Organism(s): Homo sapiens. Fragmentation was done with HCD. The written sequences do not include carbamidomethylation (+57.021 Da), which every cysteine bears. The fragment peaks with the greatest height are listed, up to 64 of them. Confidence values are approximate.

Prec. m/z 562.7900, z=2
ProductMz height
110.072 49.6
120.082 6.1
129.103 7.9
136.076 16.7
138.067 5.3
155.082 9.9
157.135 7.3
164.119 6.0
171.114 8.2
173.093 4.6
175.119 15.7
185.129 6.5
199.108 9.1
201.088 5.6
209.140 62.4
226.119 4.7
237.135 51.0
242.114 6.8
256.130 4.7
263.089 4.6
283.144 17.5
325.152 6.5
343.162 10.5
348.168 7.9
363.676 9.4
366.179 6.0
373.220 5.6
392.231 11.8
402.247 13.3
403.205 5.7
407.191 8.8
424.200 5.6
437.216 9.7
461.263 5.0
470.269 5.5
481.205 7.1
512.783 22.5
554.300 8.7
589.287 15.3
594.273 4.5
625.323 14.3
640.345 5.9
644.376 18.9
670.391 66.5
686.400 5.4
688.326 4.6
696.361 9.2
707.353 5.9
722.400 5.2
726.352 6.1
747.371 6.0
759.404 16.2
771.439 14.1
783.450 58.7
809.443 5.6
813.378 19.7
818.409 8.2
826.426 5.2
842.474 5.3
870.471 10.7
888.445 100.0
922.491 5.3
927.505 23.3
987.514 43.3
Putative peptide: HVEDLEGGIR - very strong
PTMs: none
Chemical formula: C47H77N15O17
Error: +2.9 ppm
Bond coverage: 6 of 9
Protein match: Induced myeloid leukemia cell differentiation protein Mcl-1 (MCL1, Q07820)
Position in protein: 320-329
Neutral mass: 1123.565 Da
Annotation:
  110.072 imm H
  171.114 int GI
  175.119 y1
  209.140 a2
  237.135 b2
  348.168 b3-18
  366.179 b3
  402.247 y4
  481.205 b4
  644.376 y6
  759.404 y7
  888.445 y8
  987.514 y9